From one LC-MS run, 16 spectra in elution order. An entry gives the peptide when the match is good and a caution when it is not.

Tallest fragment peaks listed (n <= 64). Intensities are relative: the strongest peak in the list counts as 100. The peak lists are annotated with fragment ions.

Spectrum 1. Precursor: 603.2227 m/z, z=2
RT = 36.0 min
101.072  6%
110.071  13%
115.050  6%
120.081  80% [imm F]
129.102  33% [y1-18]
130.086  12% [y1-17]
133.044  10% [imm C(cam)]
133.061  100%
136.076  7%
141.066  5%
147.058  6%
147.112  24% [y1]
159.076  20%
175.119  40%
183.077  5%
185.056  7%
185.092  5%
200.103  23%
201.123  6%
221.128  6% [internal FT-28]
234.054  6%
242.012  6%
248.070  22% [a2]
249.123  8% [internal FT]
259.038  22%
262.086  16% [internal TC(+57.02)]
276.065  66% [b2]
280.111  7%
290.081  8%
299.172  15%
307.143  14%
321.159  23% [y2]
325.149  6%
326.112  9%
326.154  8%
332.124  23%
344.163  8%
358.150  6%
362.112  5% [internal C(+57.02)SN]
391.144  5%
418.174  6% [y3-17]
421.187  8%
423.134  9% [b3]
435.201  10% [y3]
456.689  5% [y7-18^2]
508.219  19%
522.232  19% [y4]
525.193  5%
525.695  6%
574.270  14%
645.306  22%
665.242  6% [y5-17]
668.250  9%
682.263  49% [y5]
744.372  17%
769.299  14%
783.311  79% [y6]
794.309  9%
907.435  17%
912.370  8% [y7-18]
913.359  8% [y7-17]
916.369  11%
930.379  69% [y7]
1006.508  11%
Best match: DC(+57.02)FTC(+57.02)SNC(+71.04)K - fairly confident
PTMs: carbamidomethylation on C2, carbamidomethylation on C5 and propionamide on C8; Elemental formula: C46H72N14O18S3; Calculated mass: 1204.4311 Da; Protein match: Four and a half LIM domains protein 1 (Fhl1, P97447); Residues: 125-133; Stretches of unproven order: D1-C2

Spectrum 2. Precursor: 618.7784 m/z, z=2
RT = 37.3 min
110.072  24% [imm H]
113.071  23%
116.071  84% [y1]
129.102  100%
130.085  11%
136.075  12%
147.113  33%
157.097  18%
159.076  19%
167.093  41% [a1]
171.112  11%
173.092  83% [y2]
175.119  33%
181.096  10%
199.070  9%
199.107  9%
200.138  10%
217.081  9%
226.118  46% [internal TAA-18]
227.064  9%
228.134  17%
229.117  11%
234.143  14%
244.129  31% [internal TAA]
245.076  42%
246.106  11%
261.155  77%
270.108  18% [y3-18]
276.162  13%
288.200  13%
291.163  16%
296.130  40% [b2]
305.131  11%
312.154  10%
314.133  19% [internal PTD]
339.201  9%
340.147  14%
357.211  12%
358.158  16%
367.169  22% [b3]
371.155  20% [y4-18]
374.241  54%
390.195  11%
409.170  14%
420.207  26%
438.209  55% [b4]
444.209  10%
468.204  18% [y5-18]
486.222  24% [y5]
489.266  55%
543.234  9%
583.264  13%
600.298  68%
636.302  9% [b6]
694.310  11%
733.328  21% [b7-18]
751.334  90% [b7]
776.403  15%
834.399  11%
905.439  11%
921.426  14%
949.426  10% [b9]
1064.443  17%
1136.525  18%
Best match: H(+57.02)TAAPTDPTDGP - tentative or (+57.02)-HTAAPTDPTDGP - doubtful

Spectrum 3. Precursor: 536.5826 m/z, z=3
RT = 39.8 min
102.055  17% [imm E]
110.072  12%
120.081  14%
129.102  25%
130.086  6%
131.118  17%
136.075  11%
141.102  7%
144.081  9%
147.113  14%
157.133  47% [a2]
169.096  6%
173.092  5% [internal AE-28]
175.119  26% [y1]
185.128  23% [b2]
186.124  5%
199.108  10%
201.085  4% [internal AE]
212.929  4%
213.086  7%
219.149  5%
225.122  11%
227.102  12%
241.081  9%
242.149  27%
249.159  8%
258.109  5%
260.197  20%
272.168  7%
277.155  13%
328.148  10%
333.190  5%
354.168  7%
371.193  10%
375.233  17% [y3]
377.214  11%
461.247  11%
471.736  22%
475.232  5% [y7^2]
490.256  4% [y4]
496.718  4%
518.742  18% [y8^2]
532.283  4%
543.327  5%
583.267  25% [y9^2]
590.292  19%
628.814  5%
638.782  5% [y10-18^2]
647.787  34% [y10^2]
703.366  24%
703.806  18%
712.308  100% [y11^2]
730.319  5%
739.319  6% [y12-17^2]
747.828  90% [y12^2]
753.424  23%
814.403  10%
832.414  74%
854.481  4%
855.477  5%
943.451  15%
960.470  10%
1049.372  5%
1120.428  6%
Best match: LAEEESC(+57.02)RE(+14.02)DVTR - tentative or LAEEESC(+57.02)R(+14.02)EDVTR - doubtful or LAEEESC(+57.02)RED(+14.02)VTR - doubtful
Protein match: Golgi apparatus protein 1 (Glg1, Q61543); Residues: 108-120

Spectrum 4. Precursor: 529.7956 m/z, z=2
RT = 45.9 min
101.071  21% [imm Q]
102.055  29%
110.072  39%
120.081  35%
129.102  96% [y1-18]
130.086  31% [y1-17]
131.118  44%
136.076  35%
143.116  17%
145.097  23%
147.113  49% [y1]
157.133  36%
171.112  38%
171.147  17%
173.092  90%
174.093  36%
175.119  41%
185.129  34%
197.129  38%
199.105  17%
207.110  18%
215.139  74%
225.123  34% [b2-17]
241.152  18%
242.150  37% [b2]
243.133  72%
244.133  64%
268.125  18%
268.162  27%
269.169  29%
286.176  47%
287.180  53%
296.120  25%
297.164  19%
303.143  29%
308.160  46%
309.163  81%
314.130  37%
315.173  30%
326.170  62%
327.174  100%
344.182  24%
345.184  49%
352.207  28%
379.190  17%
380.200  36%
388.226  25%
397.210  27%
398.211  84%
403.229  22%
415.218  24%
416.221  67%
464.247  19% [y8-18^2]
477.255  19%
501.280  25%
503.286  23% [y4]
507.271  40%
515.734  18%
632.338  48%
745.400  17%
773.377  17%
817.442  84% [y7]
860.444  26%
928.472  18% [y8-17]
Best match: LQSNIE(+57.02)AVK - doubtful

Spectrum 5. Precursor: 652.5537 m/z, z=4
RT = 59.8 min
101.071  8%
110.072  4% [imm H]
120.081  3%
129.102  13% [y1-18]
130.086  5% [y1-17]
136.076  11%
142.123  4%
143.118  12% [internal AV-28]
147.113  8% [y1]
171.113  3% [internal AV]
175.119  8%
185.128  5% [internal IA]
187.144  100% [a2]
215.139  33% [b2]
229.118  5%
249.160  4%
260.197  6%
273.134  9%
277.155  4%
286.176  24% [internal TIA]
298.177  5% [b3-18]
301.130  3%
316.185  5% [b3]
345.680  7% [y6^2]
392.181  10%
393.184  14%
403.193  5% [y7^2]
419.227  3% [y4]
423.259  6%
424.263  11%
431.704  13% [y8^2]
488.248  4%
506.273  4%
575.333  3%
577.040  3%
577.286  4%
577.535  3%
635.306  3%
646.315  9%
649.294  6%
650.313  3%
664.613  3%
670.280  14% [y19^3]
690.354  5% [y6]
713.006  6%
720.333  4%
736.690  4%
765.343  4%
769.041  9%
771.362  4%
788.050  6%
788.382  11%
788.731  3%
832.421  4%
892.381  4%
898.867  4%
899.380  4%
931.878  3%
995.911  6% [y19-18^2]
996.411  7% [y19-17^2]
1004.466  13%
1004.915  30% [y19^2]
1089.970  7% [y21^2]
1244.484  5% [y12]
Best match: TITIAVPDKATHDGSSC(+47.98)GDDRNSAK - fairly confident
PTMs: trioxidation on C17; Elemental formula: C103H171N33O44S; Calculated mass: 2606.1878 Da; Protein match: Lysosome-associated membrane glycoprotein 2 (Lamp2, P17047); Residues: 59-83; Stretches of unproven order: T1-I2, A5-V6, P7-D13, G14-C17, D20-R21, N22-A24

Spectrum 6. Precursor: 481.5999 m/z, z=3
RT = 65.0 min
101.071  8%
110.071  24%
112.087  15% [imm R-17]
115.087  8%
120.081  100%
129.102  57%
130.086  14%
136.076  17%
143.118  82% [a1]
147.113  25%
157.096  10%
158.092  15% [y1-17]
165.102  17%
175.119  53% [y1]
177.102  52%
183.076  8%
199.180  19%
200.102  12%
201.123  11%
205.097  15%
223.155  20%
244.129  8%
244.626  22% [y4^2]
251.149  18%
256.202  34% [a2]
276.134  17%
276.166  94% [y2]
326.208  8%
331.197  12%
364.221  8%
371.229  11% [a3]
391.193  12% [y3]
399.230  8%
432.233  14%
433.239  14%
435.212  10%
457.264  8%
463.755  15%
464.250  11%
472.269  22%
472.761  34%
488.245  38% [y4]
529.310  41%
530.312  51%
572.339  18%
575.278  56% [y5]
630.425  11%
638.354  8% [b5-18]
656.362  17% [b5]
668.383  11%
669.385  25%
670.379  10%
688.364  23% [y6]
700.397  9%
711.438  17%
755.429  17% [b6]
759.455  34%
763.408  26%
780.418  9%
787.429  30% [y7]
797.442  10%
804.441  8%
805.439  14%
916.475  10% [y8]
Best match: (+57.02)-LIDKEVISPDTR - leaning or LID(+57.02)KEVISPDTR - doubtful

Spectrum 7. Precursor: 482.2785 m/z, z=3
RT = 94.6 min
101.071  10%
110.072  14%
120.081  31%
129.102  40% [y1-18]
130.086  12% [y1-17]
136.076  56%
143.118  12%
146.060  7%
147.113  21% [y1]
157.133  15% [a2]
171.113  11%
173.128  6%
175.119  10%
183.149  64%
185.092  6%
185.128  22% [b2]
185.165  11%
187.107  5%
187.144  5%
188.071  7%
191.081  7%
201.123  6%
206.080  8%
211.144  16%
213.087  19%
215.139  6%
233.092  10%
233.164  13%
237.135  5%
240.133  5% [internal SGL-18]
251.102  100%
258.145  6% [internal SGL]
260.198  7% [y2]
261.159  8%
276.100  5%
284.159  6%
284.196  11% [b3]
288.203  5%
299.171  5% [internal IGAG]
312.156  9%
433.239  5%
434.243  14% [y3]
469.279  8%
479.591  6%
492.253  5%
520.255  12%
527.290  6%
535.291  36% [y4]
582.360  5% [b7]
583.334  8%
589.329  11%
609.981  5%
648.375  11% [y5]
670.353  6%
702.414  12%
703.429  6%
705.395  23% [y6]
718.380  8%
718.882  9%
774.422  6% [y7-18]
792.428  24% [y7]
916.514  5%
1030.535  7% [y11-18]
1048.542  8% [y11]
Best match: IAVIGAGASGLTC(+71.04)IK - fairly confident
PTMs: propionamide on C13; Elemental formula: C63H113N17O19S; Calculated mass: 1443.8119 Da; Protein match: Flavin-containing monooxygenase 5 (Fmo5, P97872); Residues: 6-20; Stretches of unproven order: I1-A2, G5-G7

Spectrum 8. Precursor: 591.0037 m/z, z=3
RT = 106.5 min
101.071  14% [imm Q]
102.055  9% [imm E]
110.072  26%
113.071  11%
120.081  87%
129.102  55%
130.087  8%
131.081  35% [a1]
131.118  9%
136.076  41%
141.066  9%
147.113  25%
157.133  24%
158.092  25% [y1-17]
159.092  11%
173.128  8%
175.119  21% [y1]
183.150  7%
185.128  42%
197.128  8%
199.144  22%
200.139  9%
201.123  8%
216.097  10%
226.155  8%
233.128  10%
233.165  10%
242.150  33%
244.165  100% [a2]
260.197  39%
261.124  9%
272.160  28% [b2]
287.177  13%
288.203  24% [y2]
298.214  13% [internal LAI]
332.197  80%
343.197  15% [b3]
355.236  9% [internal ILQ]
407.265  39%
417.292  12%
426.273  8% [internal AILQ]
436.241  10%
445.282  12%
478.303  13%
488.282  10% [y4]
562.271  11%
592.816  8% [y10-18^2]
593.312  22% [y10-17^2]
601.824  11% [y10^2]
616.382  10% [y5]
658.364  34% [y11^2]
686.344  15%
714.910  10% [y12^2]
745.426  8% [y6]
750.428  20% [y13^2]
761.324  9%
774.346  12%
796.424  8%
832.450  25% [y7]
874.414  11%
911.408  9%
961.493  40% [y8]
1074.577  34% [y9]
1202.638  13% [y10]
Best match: (+57.02)-TLAILQIESEKAELR - tentative

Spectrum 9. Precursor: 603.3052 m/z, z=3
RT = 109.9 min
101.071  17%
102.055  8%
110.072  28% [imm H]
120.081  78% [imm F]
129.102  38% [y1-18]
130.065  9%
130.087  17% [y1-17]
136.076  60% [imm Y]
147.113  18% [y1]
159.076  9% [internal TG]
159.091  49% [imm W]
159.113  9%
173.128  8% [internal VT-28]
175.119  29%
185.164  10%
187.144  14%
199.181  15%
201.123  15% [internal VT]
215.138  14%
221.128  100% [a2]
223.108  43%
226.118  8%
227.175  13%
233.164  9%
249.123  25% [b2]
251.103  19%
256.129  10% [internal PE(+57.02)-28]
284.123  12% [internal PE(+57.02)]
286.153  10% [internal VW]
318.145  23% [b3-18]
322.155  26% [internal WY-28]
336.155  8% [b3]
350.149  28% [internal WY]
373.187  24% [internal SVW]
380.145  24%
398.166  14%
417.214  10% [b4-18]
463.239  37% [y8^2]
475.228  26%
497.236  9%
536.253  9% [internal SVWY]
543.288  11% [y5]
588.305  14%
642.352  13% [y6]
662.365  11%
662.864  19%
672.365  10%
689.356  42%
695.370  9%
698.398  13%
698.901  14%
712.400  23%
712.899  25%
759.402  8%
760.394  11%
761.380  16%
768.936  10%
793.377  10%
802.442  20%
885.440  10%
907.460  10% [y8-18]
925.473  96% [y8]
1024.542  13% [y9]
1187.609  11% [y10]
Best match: TFSVWYVPE(+57.02)VTGTHK - leaning

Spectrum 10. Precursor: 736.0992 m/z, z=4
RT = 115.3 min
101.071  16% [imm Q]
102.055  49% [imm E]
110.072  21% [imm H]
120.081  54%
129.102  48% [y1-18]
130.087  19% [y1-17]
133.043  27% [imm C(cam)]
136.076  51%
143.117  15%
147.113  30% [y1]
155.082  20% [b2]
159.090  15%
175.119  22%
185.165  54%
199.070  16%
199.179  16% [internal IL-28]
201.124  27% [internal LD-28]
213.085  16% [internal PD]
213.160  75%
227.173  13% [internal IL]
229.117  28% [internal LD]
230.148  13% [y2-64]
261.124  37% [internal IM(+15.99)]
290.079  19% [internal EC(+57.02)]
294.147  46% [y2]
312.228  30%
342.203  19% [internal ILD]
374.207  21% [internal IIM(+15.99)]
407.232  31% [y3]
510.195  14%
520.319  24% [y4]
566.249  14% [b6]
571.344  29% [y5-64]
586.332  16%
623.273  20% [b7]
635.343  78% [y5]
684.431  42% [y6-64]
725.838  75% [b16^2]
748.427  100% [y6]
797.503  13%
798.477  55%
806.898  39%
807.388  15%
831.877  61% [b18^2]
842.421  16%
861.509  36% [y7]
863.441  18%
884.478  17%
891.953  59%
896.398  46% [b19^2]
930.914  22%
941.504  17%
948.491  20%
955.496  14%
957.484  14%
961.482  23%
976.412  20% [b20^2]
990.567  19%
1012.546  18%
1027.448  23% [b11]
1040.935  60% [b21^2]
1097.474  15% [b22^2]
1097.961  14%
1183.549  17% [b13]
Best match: GPEGPQGPP(+15.99)GHVGPP(+15.99)GPDEC(+57.02)EILDIIM(+15.99)K - leaning

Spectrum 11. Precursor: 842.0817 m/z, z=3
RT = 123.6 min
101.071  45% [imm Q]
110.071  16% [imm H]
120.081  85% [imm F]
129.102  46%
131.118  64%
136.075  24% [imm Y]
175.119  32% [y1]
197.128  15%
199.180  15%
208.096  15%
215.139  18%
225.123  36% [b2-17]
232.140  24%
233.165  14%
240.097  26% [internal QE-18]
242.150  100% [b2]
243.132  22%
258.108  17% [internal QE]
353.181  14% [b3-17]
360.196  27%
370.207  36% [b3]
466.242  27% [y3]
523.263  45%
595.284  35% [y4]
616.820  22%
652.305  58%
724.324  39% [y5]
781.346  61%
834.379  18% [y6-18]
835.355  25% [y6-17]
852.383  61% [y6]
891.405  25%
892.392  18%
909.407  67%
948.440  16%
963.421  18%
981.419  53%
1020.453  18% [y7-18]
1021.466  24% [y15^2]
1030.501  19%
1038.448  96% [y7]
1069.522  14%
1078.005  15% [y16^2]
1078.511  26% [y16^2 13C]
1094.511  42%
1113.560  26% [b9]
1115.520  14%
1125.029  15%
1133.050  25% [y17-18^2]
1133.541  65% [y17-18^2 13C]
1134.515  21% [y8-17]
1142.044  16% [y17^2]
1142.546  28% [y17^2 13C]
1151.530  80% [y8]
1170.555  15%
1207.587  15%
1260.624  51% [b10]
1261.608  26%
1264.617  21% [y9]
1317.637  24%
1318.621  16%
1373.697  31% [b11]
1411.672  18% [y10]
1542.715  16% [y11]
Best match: LQQLFNHTMFILE(+57.02)QEEYQR - tentative or LQQLFNHTMFILEQEE(+57.02)YQR - doubtful or LQQLFNHTMFILEQE(+57.02)EYQR - doubtful

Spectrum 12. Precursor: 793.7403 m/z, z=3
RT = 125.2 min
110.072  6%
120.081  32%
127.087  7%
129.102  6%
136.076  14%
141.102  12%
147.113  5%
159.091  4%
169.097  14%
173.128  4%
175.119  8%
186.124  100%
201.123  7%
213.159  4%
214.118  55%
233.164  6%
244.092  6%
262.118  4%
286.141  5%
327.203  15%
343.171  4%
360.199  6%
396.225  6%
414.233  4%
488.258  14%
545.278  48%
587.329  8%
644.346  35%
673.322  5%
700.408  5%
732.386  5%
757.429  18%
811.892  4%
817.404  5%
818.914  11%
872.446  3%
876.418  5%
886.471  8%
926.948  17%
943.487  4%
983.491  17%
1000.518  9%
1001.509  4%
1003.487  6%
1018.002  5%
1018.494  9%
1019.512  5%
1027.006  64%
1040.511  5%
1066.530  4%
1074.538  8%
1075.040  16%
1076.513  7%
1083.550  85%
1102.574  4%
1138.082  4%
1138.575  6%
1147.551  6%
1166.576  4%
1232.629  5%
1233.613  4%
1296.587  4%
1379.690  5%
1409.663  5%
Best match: unidentified

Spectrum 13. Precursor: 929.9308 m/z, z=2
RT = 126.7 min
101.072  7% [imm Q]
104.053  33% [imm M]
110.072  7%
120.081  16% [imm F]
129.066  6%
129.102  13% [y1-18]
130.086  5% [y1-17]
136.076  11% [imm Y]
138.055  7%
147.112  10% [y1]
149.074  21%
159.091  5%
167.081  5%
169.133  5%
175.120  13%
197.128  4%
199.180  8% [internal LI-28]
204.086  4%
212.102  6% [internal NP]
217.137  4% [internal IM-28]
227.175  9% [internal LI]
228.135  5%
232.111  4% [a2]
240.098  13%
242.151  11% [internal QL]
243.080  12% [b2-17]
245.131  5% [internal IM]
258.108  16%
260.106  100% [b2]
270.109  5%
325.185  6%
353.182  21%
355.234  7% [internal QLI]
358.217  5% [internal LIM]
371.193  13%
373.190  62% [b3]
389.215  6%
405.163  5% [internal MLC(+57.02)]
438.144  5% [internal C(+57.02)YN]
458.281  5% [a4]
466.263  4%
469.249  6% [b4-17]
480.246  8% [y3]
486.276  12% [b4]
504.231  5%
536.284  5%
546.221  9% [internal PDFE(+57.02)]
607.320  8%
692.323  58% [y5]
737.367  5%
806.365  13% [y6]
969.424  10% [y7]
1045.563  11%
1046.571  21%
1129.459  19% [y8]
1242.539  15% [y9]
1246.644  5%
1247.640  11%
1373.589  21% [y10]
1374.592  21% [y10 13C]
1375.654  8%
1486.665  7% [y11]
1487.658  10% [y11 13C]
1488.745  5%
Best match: MQLIMLC(+57.02)YNPDFE(+57.02)K - leaning

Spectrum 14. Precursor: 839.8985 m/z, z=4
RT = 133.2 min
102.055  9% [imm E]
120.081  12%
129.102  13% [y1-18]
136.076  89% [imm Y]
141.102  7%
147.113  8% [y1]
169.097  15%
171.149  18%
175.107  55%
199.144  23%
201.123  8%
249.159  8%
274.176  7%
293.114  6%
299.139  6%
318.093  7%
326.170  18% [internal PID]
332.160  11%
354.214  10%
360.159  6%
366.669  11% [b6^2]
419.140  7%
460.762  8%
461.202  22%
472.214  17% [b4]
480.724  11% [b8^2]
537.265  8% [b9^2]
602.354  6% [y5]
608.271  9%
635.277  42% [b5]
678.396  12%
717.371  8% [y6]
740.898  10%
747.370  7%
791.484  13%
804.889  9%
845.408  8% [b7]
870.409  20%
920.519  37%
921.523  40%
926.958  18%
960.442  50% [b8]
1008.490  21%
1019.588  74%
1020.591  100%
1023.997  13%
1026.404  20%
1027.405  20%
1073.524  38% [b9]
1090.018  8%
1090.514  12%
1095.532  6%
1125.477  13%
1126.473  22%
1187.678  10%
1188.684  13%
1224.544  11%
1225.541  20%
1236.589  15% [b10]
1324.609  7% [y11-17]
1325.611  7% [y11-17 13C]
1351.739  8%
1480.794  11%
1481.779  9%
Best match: RAEDYPIDLYYLMD(+57.02)LSYSMKDDLENVK - doubtful or RAEDYPIDLYYLMDLSYSMK(+57.02)DDLENVK - doubtful or RAEDYPIDLYYLMDLSYSMKD(+57.02)DLENVK - doubtful or RAEDYPIDLYYLMDLSYSM(+57.02)KDDLENVK - doubtful

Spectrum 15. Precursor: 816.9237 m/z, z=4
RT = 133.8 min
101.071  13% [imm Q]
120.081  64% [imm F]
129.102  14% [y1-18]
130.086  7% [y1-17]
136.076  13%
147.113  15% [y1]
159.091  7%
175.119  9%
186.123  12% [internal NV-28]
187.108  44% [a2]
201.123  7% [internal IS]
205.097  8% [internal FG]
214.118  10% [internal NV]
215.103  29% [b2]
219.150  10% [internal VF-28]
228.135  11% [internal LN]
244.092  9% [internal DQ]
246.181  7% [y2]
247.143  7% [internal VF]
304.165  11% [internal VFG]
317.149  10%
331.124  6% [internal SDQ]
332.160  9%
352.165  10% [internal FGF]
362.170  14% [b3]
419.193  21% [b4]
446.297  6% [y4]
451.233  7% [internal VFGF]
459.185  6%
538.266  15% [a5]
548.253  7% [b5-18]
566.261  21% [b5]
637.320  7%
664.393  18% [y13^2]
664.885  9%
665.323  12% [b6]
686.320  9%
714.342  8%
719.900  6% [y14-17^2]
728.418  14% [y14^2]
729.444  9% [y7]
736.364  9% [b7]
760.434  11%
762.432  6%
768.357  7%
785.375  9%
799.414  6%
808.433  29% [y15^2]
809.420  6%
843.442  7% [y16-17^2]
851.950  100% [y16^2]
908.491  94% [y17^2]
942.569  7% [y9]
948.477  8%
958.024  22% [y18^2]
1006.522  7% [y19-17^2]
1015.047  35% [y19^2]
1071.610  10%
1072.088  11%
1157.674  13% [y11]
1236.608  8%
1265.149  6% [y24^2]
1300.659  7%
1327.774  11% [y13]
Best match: DVFGFVAGSDQLNVISC(+57.02)QGLSQGRP(+15.99)GISLVK - leaning

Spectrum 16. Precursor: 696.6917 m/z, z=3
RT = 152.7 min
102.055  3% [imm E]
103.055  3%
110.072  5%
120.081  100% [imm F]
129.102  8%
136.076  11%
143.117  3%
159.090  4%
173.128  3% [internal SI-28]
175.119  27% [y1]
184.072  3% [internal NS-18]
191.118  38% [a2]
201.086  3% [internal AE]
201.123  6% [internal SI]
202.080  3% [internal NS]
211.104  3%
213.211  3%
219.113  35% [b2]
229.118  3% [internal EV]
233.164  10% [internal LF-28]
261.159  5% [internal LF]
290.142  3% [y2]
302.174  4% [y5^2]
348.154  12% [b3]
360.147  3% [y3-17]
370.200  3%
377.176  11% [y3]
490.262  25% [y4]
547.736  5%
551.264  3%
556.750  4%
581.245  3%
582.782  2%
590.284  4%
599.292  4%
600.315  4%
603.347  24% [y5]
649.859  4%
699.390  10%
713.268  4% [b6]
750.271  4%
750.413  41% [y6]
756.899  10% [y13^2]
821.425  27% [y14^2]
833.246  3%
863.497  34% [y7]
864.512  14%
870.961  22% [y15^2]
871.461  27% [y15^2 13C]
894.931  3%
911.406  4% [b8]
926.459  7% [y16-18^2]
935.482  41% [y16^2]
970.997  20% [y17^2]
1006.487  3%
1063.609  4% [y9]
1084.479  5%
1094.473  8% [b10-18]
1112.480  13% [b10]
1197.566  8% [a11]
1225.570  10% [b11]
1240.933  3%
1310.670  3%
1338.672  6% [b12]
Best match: FAEVEDVVNSILFLLSDR + a sodium ion in place of a proton (+21.982 Da) (site open) - fairly confident
Protein match: Carbonyl reductase [NADPH] 2 (Cbr2, P08074); Residues: 209-226

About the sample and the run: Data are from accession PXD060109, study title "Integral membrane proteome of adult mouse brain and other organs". The sample analysed here came from Mus musculus. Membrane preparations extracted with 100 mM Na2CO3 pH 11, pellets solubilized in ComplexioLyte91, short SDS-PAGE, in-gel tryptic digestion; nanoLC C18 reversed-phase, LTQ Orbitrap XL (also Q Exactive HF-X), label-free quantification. Experimental condition: genotype: wild type; material: bladder; extract: integral membrane fraction (carbonate-extracted); time: adult. Cleavage enzyme: trypsin.